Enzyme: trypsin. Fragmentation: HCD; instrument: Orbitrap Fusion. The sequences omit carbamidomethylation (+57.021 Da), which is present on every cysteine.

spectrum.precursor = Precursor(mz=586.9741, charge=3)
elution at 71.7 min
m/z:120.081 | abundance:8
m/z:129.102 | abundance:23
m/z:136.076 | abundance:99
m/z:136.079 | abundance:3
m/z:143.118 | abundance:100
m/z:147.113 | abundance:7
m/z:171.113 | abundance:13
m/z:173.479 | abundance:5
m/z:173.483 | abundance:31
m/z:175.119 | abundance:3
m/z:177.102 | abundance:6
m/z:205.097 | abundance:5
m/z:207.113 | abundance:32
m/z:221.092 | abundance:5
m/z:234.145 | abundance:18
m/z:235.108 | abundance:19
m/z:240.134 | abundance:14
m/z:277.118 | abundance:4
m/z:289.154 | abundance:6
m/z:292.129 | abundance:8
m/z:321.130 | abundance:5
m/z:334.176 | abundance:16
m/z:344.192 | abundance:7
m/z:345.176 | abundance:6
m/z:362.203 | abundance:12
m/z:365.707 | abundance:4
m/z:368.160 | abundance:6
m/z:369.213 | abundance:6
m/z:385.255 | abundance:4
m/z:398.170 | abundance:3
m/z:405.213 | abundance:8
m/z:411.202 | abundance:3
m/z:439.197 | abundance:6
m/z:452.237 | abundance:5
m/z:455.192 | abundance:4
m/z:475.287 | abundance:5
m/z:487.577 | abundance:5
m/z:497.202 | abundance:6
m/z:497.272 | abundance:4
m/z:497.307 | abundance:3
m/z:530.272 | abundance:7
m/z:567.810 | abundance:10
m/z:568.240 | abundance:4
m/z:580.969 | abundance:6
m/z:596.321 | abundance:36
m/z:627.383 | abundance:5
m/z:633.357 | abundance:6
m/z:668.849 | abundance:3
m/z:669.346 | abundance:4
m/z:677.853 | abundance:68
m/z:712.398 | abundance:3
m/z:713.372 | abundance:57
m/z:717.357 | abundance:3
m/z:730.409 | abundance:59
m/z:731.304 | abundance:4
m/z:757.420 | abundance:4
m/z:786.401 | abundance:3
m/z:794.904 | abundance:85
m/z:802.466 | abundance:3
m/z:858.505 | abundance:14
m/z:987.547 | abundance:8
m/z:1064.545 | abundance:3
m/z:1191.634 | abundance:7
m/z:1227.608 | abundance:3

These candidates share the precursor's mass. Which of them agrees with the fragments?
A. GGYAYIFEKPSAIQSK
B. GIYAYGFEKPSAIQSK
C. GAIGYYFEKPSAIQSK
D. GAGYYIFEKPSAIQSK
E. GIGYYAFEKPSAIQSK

B: GIYAYGFEKPSAIQSK. For the b and y ions, the match counts are 10 for A, 18 for B, 10 for C, 10 for D and 12 for E.

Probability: 99%
What each peak is: 143.12 [a2], 136.08 [immonium Y], 794.90 [y14 2+], 677.85 [y12 2+], 730.41 [y7], 713.37 [y13 2+], 596.32 [y11 2+], 207.11 [internal-YA-CO], 129.10 [y1-H2O], 235.11 [internal-YA], 234.15 [y2], 334.18 [b3], 858.51 [y8], 171.11 [b2], 362.20 [y3], 567.81 [y10 2+], 987.55 [y9], 405.21 [b4], 120.08 [immonium F], 292.13 [internal-AYG], 530.27 [y14 3+], 147.11 [y1], 344.19 [y3-H2O], 1191.63 [y11], 345.18 [y3-NH3], 497.20 [internal-YGFE], 369.21 [internal-PSAI], 368.16 [internal-YGF], 580.97 [parent-H2O 3+], 439.20 [internal-AYGF], 633.36 [y6], 177.10 [internal-GF-CO], 221.09 [internal-YG], 205.10 [internal-GF], 475.29 [y4], 497.27 [internal-PSAIQ], 277.12 [internal-FE], 455.19 [internal-YAYG], 669.35 [y12-NH3 2+], 365.71 [y7 2+], 712.40 [y7-H2O], 398.17 [internal-YAY], 668.85 [y12-H2O 2+]